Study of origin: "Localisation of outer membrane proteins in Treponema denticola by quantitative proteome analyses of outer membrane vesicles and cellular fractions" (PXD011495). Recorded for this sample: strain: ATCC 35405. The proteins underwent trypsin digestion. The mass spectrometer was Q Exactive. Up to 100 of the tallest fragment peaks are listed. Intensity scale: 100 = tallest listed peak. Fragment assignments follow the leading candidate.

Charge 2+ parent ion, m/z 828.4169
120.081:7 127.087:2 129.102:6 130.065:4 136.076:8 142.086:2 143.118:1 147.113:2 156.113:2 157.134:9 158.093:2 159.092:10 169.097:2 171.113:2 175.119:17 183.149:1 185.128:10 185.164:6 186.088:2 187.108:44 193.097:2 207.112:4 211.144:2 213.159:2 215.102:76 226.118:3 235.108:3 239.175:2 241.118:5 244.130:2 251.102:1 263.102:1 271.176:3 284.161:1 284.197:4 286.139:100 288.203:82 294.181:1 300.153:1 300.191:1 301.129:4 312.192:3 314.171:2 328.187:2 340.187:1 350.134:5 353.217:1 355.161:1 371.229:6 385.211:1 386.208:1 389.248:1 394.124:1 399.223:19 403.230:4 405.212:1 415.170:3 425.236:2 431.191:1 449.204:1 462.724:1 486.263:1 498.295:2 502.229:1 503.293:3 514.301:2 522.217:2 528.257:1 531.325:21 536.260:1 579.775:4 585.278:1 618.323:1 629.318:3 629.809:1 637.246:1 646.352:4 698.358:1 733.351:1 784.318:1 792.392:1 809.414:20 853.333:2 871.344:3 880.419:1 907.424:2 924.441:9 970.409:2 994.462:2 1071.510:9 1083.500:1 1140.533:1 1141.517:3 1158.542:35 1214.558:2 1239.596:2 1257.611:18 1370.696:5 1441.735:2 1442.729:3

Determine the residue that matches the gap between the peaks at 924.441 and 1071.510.
With a residue mass of 147.068, phenylalanine (F) matches the gap of 147.069.

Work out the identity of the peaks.
- y1 +R, 175.12
- y2 +L, 288.20
- y3 +D, 403.23
- y4 +K, 531.33
- y5 +D, 646.35
- y6 +Y, 809.41
- y7 +D, 924.44
- y7++, 462.72
- y8 +F, 1071.51
- y8++, 536.26
- y9 +S, 1158.54
- y9++, 579.78
- y10 +V, 1257.61
- y11 +L, 1370.70
- y12 +A, 1441.74
- b2 +DV, 215.10
- b3 +A, 286.14
- b4 +L, 399.22
- b5 +V, 498.30
- y1-NH3, 158.09
- y2-NH3, 271.18
- y4-NH3, 514.30
- y6-NH3, 792.39
- y7-NH3, 907.42
- y9-H2O, 1140.53
- y9-NH3, 1141.52
- y10-H2O, 1239.60
- a2, 187.11
- a4, 371.23
- int(VA-CO), 143.12
- int(AL-CO), 157.13
- int(VA), 171.11
- int(AL), 185.13
- int(LV-CO), 185.16
- int(SF-CO), 207.11
- int(LV), 213.16
- int(SF), 235.11
- int(DK), 244.13
- int(FD), 263.10
- int(VAL), 284.20
- int(LVS), 300.19
- int(SFD), 350.13
- int(DYD), 394.12
- int(VSFD), 449.20
- int(DYDK), 522.22
- imm F, 120.08
- imm Y, 136.08
- y12 isotope, 1442.73

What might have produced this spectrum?
DVALVSFDYDKDLR
Match probability: 99%

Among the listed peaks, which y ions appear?
y1, y2, y3, y4, y5, y6, y7, y8, y9, y10, y11 and y12.

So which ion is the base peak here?
That peak, m/z 286.139, is b3: the first 3 residues (DVA), charge 1+.

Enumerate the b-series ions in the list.
b2, b3, b4 and b5.